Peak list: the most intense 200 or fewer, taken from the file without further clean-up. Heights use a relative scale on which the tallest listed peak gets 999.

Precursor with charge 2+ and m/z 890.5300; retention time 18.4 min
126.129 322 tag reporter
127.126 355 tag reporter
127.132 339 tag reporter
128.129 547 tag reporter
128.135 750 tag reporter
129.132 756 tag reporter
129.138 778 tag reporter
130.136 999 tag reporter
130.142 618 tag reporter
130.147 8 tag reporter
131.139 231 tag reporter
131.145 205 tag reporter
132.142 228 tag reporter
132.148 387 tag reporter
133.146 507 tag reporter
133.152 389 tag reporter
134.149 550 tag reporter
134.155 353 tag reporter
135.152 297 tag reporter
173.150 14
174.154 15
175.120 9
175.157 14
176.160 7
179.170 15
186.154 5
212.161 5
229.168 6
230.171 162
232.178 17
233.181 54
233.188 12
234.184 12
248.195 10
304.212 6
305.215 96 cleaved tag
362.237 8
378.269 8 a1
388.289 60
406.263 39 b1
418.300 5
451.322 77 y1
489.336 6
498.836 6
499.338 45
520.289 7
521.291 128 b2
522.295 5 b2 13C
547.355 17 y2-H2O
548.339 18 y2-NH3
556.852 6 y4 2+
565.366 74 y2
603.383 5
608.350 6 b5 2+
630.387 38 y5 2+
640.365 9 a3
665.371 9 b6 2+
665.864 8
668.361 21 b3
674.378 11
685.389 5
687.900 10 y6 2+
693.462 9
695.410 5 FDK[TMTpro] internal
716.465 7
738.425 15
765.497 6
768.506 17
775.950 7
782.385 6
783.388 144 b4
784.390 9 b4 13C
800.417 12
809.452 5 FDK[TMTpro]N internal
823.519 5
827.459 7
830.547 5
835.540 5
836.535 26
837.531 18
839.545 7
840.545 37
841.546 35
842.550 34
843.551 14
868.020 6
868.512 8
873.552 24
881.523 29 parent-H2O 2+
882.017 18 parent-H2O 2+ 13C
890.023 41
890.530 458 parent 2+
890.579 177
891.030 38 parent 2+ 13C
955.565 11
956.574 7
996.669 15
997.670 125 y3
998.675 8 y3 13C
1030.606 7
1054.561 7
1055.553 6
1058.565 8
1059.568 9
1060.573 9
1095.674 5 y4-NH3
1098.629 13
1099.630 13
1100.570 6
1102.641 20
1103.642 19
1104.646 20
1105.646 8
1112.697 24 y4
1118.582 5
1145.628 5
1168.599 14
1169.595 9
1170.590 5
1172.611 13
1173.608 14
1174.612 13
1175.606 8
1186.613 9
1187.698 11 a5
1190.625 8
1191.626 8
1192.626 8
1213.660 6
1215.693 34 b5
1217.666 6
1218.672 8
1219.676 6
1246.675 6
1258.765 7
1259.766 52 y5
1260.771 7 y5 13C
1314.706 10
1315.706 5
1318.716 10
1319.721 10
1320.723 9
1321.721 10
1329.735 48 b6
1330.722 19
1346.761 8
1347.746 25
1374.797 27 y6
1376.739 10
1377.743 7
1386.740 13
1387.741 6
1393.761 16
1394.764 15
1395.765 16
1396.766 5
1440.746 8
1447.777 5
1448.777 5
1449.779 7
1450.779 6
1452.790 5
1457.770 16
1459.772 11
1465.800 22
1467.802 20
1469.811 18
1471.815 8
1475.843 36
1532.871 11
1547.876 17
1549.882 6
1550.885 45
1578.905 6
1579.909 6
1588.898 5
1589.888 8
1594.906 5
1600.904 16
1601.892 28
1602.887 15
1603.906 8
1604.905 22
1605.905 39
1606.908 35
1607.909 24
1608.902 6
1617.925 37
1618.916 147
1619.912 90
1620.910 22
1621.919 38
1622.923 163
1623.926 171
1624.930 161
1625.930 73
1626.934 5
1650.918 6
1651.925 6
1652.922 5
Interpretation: [TMTpro]-TDFDK[TMTpro]NK[TMTpro] (near certain, 99%)
Modifications: a TMTpro tag on the N-terminus, a TMTpro tag on K5 and a TMTpro tag on K7
Monoisotopic mass: 1779.0348 Da
Explained intensity: 77%
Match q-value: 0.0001
Protein match: Isocitrate dehydrogenase [NADP], mitochondrial (Idh2, P54071)
Location: 276-282

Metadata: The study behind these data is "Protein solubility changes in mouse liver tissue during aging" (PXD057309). Sampled organism(s): Mus musculus. Experimental condition: run type: fraction series; material: liver; fraction: 48. Protease used: trypsin. Acquisition details: instrument Orbitrap Exploris 480, fragmentation HCD.